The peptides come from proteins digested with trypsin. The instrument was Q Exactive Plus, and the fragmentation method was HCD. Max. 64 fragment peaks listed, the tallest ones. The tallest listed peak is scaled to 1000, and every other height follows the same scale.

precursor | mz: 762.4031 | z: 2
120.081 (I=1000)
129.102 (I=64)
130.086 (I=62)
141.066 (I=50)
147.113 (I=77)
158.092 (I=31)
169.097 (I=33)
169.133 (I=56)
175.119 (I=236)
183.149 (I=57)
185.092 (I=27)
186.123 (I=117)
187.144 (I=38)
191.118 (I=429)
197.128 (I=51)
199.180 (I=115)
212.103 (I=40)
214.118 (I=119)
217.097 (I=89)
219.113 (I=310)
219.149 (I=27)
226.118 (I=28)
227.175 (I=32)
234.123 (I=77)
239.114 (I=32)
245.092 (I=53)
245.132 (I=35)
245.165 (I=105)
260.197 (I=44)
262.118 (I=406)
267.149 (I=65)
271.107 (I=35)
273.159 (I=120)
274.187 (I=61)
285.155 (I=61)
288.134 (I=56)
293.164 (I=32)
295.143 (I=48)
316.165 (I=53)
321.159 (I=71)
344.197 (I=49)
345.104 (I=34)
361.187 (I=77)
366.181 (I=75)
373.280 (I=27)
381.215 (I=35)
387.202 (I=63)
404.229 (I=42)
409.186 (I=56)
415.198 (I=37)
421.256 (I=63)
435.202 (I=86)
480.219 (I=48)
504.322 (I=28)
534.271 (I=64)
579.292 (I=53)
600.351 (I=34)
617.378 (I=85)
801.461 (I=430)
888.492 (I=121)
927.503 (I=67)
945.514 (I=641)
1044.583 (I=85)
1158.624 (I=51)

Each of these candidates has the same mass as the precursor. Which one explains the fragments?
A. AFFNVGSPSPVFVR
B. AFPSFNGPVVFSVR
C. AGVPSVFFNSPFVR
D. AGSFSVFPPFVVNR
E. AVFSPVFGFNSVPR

Option A: AFFNVGSPSPVFVR. Totals of matched b and y ions: 13 for A, 4 for B, 3 for C, 1 for D and 1 for E.

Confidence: 0.99
Peaks accounted for: 120.081: F immonium, 158.092: y1-NH3, 169.133: internal PV-CO, 175.119: y1, 185.092: internal SP, 186.123: internal NV-CO, 191.118: a2, 197.128: internal PV, 214.118: internal NV, 219.113: b2, 234.123: internal FN-CO, 262.118: internal FN, 267.149: internal FF-CO, 274.187: y2, 295.143: internal FF, 344.197: internal PVF, 361.187: internal FNV, 366.181: b3, 381.215: internal PSPV, 404.229: y3-NH3, 409.186: internal FFN, 421.256: y3, 480.219: b4, 579.292: b5, 600.351: y5-NH3, 617.378: y5, 801.461: y7, 888.492: y8, 927.503: y9-H2O, 945.514: y9, 1044.583: y10, 1158.624: y11